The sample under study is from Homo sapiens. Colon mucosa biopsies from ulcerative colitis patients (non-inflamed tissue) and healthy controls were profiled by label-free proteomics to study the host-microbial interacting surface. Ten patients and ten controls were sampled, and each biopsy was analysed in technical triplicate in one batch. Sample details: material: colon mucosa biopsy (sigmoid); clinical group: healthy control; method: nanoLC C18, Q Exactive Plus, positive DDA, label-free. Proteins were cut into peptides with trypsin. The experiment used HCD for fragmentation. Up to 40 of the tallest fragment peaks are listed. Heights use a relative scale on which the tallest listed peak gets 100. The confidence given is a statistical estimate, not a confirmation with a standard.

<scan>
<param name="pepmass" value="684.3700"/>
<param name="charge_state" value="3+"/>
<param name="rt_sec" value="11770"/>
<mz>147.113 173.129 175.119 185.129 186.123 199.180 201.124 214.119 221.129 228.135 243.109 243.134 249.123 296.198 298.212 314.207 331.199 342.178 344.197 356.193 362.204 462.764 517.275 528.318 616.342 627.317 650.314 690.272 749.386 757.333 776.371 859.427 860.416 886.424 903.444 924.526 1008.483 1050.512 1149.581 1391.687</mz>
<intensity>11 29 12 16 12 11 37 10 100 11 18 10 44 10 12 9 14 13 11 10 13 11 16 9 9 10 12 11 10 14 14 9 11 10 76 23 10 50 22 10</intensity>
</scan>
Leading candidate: TFLALINQVFPAEEDSKK selected as M+1, probability 0.90
Formula: C94H148N22O29
Monoisotopic mass: 2049.0783 Da
Source protein: Unconventional myosin-VI (MYO6, Q9UM54)
Residues the ladder does not order: T1-F2, A4-I6, N7-Q8, P11-K17
Explained peaks:
147.113	y1
185.129	int. LA
221.129	a2
228.135	int. IN
243.109	int. NQ
249.123	b2
298.212	int. LAL
342.178	int. NQV
344.197	b3-H2O
356.193	int. INQ
362.204	b3
528.318	b5-H2O
886.424	y8-NH3
903.444	y8
1050.512	y9
1149.581	y10
1391.687	y12